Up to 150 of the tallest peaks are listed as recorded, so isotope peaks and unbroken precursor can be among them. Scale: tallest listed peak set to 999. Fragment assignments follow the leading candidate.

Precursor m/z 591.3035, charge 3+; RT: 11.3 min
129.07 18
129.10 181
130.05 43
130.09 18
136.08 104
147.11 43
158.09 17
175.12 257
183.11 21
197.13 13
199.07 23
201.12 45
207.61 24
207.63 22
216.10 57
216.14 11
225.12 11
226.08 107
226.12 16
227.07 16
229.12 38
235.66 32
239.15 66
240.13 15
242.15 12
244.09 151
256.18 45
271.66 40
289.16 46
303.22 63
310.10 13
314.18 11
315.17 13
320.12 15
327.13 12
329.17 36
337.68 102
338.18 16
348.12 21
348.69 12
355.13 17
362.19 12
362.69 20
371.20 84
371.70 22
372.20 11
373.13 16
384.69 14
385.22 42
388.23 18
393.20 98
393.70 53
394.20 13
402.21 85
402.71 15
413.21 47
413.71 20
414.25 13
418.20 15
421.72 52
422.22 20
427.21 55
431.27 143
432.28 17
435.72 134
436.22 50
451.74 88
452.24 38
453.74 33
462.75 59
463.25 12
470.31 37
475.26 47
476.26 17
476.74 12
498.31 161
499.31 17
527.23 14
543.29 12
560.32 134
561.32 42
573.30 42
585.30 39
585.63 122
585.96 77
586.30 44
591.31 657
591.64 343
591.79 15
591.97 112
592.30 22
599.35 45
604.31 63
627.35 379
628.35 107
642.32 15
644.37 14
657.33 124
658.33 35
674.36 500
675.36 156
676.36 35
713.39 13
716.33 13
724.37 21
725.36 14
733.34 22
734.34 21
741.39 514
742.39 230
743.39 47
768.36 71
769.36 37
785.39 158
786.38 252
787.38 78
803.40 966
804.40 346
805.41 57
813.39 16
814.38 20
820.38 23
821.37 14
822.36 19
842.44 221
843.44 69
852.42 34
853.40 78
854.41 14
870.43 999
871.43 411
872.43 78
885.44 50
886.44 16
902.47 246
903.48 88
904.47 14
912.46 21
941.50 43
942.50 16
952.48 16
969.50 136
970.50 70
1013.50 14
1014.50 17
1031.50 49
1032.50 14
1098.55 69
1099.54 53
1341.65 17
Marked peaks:
| m/z | ion |
|---|---|
| 175.12 | y1 |
| 303.22 | y2 |
| 431.27 | y3 |
| 216.14 | y3^2 |
| 560.32 | y4 |
| 674.36 | y5 |
| 337.68 | y5^2 |
| 803.40 | y6 |
| 402.21 | y6^2 |
| 902.47 | y7 |
| 451.74 | y7^2 |
| 1031.50 | y8 |
| 256.18 | b2 |
| 385.22 | b3 |
| 498.31 | b4 |
| 741.39 | b6 |
| 371.20 | b6^2 |
| 870.43 | b7 |
| 435.72 | b7^2 |
| 969.50 | b8 |
| 1098.55 | b9 |
| 158.09 | y1-NH3 |
| 414.25 | y3-NH3 |
| 207.63 | y3-NH3^2 |
| 543.29 | y4-NH3 |
| 271.66 | y4-H2O^2 |
| 657.33 | y5-NH3 |
| 329.17 | y5-NH3^2 |
| 785.39 | y6-H2O |
| 786.38 | y6-NH3 |
| 393.20 | y6-H2O^2 |
| 885.44 | y7-NH3 |
| 1013.50 | y8-H2O |
| 239.15 | b2-NH3 |
| 724.37 | b6-NH3 |
| 362.19 | b6-H2O^2 |
| 362.69 | b6-NH3^2 |
| 852.42 | b7-H2O |
| 853.40 | b7-NH3 |
| 427.21 | b7-NH3^2 |
| 952.48 | b8-NH3 |
| 476.74 | b8-NH3^2 |
| 470.31 | a4 |
| 842.44 | a7 |
| 941.50 | a8 |
| 585.30 | precursor-H2O^3 |
| 585.63 | precursor-NH3^3 |
| 201.12 | internal-EV-CO |
| 216.10 | internal-E(cam)G-CO |
| 226.08 | internal-E(cam)G-H2O |
| 229.12 | internal-EV |
| 244.09 | internal-E(cam)G |
| 355.13 | internal-E(cam)GE-H2O |
| 373.13 | internal-E(cam)GE |
| 338.18 | y5^2 M+1 |
| 371.70 | b6^2 M+1 |
| 372.20 | b6^2 M+2 |
| 393.70 | y6-H2O^2 M+1 |
| 394.20 | y6-H2O^2 M+2 |
| 402.71 | y6^2 M+1 |
| 432.28 | y3 M+1 |
| 436.22 | b7^2 M+1 |
| 452.24 | y7^2 M+1 |
| 499.31 | b4 M+1 |
| 561.32 | y4 M+1 |
| 585.96 | precursor-NH3^3 M+1 |
| 586.30 | precursor-NH3^3 M+2 |
| 675.36 | y5 M+1 |
| 676.36 | y5 M+2 |
| 725.36 | b6-NH3 M+1 |
| 742.39 | b6 M+1 |
| 743.39 | b6 M+2 |
| 787.38 | y6-NH3 M+1 |
| 804.40 | y6 M+1 |
| 805.41 | y6 M+2 |
| 843.44 | a7 M+1 |
| 854.41 | b7-NH3 M+1 |
| 871.43 | b7 M+1 |
| 886.44 | y7-NH3 M+1 |
| 903.48 | y7 M+1 |
| 942.50 | a8 M+1 |
| 970.50 | b8 M+1 |
| 1014.50 | y8-H2O M+1 |
| 1032.50 | y8 M+1 |
| 1099.54 | b9 M+1 |
Proposed sequence: VRELE(cam)GEVENEQKR
Reliability: 0.35
Runners-up: other (prob. 0.65)
Measured neutral mass: 1770.889 Da

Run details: Sample from Homo sapiens. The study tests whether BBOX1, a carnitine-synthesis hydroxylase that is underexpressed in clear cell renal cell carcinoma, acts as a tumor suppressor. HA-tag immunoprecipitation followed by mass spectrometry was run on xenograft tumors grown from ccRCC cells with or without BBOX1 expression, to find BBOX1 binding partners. Sample details: material: cell-derived xenograft tumor; extract: HA-agarose immunoprecipitate, tryptic digest. Digestion protease: trypsin. Which instrument and fragmentation? Q Exactive HF and HCD.